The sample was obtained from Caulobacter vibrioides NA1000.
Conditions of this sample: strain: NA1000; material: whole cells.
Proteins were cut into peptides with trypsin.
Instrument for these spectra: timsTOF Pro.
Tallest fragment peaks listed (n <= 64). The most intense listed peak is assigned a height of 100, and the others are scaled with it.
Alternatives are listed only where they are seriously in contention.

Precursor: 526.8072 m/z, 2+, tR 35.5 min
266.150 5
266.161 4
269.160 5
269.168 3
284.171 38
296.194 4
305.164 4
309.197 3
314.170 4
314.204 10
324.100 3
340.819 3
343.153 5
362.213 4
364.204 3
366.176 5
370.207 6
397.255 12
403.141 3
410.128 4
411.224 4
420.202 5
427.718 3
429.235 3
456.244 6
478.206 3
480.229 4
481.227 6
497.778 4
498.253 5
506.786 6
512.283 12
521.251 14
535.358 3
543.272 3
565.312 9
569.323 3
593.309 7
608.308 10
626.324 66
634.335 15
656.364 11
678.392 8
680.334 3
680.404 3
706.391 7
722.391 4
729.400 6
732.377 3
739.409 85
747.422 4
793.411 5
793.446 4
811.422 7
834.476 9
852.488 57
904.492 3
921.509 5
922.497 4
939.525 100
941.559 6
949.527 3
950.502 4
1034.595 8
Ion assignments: 284.171: y2 +HK | 397.255: y3 +L | 512.283: y4 +D | 626.324: y5 +N | 739.409: y6 +L | 370.207: y6(2+) | 852.488: y7 +L | 939.525: y8 +S | 314.204: b3 +ISL | 656.364: b6 +LND | 266.161: y2-H2O | 608.308: y5-H2O | 722.391: y6-NH3 | 834.476: y7-H2O | 921.509: y8-H2O | 922.497: y8-NH3 | 296.194: b3-H2O | 366.176: internal DLH | 456.244: internal LLND
What it could be:
1) ISLLNDLHK 99%
Modifications: none; Chemical formula: C47H81N13O14; Theoretical neutral mass: 1051.6026 Da; Error: -2.6 ppm; Explained intensity: 67%; Source protein: PepSY-associated transmembrane protein (CCNA_03155, A0A0H3CCE6); Location: 140-148; Taxon: Caulobacter vibrioides; Neutral mass: 1051.600 Da; Cleavage: one end was not made by the enzyme; Residues the ladder does not order: H8-K9